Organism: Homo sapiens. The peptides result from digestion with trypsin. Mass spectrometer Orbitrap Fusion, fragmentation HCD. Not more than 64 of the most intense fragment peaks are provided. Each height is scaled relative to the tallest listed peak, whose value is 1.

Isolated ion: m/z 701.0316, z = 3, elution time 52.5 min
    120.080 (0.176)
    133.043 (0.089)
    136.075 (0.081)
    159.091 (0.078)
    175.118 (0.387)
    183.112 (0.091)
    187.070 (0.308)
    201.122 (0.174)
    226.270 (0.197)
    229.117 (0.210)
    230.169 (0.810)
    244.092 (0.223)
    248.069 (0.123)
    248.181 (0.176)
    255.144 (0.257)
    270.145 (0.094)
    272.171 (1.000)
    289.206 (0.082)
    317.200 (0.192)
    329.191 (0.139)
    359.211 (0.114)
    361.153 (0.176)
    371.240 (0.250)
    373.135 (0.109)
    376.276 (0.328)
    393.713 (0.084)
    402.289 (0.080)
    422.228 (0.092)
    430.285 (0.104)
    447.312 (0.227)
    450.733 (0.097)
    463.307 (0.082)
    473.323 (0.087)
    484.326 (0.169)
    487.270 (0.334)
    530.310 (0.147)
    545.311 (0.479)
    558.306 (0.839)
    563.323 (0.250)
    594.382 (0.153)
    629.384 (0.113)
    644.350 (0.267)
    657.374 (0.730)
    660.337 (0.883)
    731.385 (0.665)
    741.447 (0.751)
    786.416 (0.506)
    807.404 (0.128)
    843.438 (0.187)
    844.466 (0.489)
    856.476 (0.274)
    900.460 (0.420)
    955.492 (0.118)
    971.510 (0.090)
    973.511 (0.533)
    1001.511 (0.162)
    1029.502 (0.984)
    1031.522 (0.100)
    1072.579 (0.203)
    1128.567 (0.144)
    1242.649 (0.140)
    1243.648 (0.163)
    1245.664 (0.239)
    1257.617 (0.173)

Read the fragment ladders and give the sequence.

Converting the precursor at m/z 701.0316 (3+) to neutral mass gives 2100.073 Da.

Take water plus a proton (19.018) as the start and read the y series from the C-terminus:
y1 175.118: +156.100 = R
y2 272.171: +97.053 = P
y3 371.240: +99.069 = V
y4 484.326: +113.086 = L/I
y5 644.350: +160.024 = C(+57.02)
y6 731.385: +87.035 = S
y7 844.466: +113.081 = L/I
y8 973.511: +129.045 = E
y9 1072.579: +99.068 = V
The whole peptide (MH+) lies 1028.50 above the last y ion, matching an unassigned stretch

Stepping through the b ions from the N-terminus, beginning from a proton (1.007):
b1 359.211: +358.204 = E with the terminal +229.16
b2 487.270: +128.059 = Q
b3 558.306: +71.036 = A
b4 657.374: +99.068 = V
b5 786.416: +129.042 = E
b6 843.438: +57.022 = G
b7 900.460: +57.022 = G
b8 1029.502: +129.042 = E
b9 1128.567: +99.065 = V
b10 1257.617: +129.050 = E

The matched peptide reads (tmt)-EQAVEGGEVELSC(cam)LVPR and has a calculated mass of 2100.072 Da. The mass differences alone cannot distinguish L from I.

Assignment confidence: very high
Peak assignments: {"y1": 175.12, "y2": 272.17, "y3": 371.24, "y4": 484.33, "y5": 644.35, "y6": 731.39, "y7": 844.47, "y8": 973.51, "y9": 1072.58, "b1": 359.21, "b2": 487.27, "b3": 558.31, "b4": 657.37, "b5": 786.42, "b6": 843.44, "b7": 900.46, "b8": 1029.50, "b9": 1128.57, "b10": 1257.62, "y2-NH3": 255.14, "y8-H2O": 955.49, "a3": 530.31, "a4": 629.38, "a8": 1001.51, "internal LS-H2O": 183.11, "internal EG": 187.07, "internal LS": 201.12, "internal VE": 229.12, "internal EGG": 244.09, "internal SC(cam)": 248.07, "internal LSC(cam)": 361.15, "internal EGGE": 373.14, "imm C(cam)": 133.04, "tag ion": 230.17}